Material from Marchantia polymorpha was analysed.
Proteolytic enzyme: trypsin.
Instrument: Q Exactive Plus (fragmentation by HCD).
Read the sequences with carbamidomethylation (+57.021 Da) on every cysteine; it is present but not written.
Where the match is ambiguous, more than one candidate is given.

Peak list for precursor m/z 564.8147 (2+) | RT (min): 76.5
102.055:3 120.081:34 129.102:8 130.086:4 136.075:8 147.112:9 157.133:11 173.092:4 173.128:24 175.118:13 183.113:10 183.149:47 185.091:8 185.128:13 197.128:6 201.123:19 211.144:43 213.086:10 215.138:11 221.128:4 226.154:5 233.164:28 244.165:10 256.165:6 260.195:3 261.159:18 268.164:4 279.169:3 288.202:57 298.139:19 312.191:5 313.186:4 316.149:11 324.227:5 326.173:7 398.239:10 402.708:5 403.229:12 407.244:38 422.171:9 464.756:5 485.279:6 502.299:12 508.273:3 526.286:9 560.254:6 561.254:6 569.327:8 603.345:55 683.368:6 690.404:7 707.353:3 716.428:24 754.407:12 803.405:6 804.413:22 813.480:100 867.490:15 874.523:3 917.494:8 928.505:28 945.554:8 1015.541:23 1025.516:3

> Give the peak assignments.
175.118 y1 +R
288.202 y2 +L
403.229 y3 +D
502.299 y4 +V
603.345 y5 +T
716.428 y6 +L
813.480 y7 +P
407.244 y7²⁺
928.505 y8 +D
464.756 y8²⁺
1015.541 y9 +S
508.273 y9²⁺
201.123 b2 +LS
316.149 b3 +D
526.286 b5 +PL
398.239 y7-H2O²⁺
183.113 b2-H2O
298.139 b3-H2O
173.128 a2
183.149 PL-CO internal
185.091 DP-CO internal
197.128 LT-H2O internal
211.144 PL internal
213.086 DP internal
215.138 LT internal
312.191 PLT internal

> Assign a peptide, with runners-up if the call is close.
LSDPLTVDLR
Probability: 99%

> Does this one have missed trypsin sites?
Missed sites: 0.

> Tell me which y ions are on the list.
y1, y2, y3, y4, y5, y6, y7, y8 and y9.